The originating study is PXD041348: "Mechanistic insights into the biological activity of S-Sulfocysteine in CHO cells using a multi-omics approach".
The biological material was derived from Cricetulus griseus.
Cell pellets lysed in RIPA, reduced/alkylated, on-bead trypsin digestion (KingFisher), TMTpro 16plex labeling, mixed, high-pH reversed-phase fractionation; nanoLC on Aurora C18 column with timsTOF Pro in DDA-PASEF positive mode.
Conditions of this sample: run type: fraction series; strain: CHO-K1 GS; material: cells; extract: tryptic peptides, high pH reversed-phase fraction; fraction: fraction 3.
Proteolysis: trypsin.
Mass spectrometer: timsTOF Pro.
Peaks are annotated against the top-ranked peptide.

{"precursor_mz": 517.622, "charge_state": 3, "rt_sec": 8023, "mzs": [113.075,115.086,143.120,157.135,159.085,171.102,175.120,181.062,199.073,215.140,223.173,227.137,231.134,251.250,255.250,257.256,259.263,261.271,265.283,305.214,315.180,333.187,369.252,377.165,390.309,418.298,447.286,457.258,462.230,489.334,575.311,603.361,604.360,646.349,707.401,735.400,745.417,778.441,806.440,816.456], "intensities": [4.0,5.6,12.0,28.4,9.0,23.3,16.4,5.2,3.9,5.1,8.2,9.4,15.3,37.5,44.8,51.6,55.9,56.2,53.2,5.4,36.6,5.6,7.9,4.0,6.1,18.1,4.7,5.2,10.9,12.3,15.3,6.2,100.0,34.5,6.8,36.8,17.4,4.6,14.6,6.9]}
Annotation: 175.12 -> y1, 305.21 -> intact tag, 315.18 -> y3-H2O, 333.19 -> y3, 418.30 -> b1, 462.23 -> y4, 489.33 -> b2, 575.31 -> y5, 604.36 -> b3, 646.35 -> y6, 707.40 -> a4, 735.40 -> b4, 745.42 -> y7, 778.44 -> a5, 806.44 -> b5, 816.46 -> y8
Top candidate: [TMTpro]-LADMAVALESAR (prob. 99%)
PTMs: a TMTpro tag on the N-terminus
Molecular formula: C60[13C]7H116N16[15N]2O21S
Monoisotopic mass: 1549.8459 Da
Backbone bonds with an ion: 10 of 11
Residues whose order the peaks leave open: S10-A11